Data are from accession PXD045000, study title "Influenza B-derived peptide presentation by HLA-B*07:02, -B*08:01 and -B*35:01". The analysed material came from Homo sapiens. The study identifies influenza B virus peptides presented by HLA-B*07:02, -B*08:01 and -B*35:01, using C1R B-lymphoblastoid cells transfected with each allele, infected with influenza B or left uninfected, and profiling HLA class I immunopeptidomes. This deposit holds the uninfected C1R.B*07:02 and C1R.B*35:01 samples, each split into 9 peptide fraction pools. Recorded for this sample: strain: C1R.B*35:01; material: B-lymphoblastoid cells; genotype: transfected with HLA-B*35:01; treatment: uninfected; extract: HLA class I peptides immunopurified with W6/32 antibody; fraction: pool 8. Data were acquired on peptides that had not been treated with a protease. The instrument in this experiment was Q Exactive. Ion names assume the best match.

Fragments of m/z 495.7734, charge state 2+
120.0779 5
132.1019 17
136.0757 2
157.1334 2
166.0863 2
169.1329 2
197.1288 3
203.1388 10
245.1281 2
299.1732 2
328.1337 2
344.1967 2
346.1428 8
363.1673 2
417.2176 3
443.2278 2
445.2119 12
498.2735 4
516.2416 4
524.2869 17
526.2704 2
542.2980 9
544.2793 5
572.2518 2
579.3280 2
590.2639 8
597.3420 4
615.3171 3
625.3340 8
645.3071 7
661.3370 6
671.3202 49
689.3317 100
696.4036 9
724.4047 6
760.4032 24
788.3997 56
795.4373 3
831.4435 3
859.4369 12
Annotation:
mz,ion
689.33,b6
788.40,b7
671.32,b6-18
760.40,a7
524.29,b5-18
132.10,y1
859.44,b8
445.21,int. PTM[Oxidation]V
203.14,y2
542.30,b5
346.14,int. PTM[Oxidation]
625.33,b6-64
590.26,int. PFPTM[Oxidation]
661.34,a6
724.40,b7-64
795.44,b8-64
831.44,a8
197.13,b2
344.20,b3
328.13,int. PTM[Oxidation]-18
245.13,int. PF
169.13,a2
443.23,int. PFPT
Candidate: VPFPTM[Oxidation]VAL [99%]
Modified residues: oxidation on M6
Monoisotopic mass: 989.5256 Da
Mass error: +6.7 ppm
Bonds covered: 6 of 8
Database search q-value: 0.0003